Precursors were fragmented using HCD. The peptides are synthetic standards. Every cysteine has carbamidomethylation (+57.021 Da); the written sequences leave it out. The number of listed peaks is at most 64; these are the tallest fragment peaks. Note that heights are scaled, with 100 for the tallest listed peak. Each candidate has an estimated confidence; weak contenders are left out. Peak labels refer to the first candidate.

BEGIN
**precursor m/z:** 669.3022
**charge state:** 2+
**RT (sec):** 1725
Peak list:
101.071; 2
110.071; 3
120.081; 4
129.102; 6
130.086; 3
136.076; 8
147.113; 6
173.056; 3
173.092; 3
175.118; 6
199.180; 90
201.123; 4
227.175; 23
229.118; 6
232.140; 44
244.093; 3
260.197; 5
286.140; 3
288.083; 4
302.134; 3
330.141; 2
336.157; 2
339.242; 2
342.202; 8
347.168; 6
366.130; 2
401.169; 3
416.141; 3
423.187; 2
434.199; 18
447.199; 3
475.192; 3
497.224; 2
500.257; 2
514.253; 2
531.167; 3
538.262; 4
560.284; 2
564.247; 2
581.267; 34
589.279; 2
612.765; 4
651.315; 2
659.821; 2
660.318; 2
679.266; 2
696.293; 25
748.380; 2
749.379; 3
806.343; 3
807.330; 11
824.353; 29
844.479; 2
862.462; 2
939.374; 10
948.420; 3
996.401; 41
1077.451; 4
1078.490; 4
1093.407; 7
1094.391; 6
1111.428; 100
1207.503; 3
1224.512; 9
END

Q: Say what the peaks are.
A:
175.118	y(1) +R
232.140	y(2) +G
347.168	y(3) +D
434.199	y(4) +S
581.267	y(5) +F
696.293	y(6) +D
824.353	y(7) +Q
939.374	y(8) +D
996.401	y(9) +G
1111.428	y(10) +D
1224.512	y(11) +L
612.765	y(11)²⁺
227.175	b(2) +LL
342.202	b(3) +D
514.253	b(5) +GD
330.141	y(3)-NH3
564.247	y(5)-NH3
679.266	y(6)-NH3
806.343	y(7)-H2O
807.330	y(7)-NH3
1093.407	y(10)-H2O
199.180	a(2)
173.056	internal DG
201.123	internal LD-CO
229.118	internal LD
244.093	internal DQ
286.140	internal LDG
288.083	internal DGD
401.169	internal LDGD
416.141	internal DGDQ
101.071	Q immonium
120.081	F immonium

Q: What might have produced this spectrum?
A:
* LLDGDQDFSDGR (prob. 99%)

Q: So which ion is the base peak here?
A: Ion y(10) is the peak at m/z 1111.428: the last 10 residues (DGDQDFSDGR), charge 1+.

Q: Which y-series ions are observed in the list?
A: y1, y2, y3, y4, y5, y6, y7, y8, y9, y10 and y11.